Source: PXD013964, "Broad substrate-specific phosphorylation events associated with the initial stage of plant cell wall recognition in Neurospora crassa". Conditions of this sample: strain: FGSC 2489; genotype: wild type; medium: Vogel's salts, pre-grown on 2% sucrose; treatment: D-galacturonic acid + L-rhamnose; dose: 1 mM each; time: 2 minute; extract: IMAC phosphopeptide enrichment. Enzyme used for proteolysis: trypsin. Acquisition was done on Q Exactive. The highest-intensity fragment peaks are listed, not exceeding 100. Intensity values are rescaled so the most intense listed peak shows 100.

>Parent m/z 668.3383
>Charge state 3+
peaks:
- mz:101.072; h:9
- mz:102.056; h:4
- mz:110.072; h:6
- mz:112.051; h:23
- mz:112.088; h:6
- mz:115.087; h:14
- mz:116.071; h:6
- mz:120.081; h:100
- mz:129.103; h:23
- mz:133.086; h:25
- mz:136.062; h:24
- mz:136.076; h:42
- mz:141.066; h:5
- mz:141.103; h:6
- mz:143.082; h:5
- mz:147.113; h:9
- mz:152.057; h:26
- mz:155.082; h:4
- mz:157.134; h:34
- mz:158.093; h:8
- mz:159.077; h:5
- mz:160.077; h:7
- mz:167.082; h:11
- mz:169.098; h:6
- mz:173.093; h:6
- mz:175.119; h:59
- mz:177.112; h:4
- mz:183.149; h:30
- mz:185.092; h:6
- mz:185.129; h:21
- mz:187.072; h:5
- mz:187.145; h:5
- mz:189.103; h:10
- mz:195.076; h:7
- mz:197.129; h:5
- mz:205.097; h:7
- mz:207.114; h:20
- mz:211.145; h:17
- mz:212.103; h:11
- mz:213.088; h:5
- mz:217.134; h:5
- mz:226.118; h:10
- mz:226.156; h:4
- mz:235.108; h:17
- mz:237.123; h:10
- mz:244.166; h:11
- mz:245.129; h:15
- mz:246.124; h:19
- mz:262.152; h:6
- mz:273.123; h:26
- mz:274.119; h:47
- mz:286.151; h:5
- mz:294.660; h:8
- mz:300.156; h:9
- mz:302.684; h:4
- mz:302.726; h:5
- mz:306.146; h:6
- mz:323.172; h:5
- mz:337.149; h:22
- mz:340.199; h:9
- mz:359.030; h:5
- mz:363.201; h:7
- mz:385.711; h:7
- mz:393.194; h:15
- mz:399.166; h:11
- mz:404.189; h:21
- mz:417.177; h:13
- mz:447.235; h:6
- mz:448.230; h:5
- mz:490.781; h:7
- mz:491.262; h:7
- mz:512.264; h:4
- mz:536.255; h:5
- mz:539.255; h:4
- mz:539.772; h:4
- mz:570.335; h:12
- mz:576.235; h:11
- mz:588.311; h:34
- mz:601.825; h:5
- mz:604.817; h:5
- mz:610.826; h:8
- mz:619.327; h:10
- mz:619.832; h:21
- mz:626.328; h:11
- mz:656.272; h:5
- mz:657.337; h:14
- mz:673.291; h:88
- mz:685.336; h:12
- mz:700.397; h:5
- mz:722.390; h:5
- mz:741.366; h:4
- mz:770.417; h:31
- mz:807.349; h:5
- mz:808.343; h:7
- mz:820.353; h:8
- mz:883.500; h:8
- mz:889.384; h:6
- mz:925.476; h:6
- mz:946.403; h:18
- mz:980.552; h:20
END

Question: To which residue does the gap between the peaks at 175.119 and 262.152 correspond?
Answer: Taking the difference yields 87.033, in agreement with serine (S), residue mass 87.032.

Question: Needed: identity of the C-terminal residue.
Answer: Arginine [R].

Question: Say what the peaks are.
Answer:
mz,ion
175.119,y1+
157.134,a2+
588.311,y5+
770.417,y7-H3PO4+
185.129,b2+
980.552,y9-H3PO4+
245.129,y2-NH3+
657.337,y6-H3PO4+
626.328,int. PNKTNA
300.156,b3+
101.072,imm(Q)
340.199,int. PNK
883.500,y8-H3PO4+
294.660,y5++
158.093,y1-NH3+
491.262,y4+
363.201,y3+
490.781,y9-H3PO4++
385.711,y7-H3PO4++
262.152,y2+
925.476,b9+
112.088,imm(R-NH3)
722.390,b7-H2O+
539.772,y9++

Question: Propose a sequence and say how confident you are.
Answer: LADPNKTNAPLLS[+79.9663]PQTSR (99%)

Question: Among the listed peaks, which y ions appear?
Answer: y1, y2, y3, y4, y5 and y9.

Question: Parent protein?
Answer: DNA-3-methyladenine glycosylase (NCU08938, Q1K6S4), residues 158 to 175.

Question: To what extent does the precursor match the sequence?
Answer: The computed m/z is 668.3368; the error is therefore +2.3 ppm.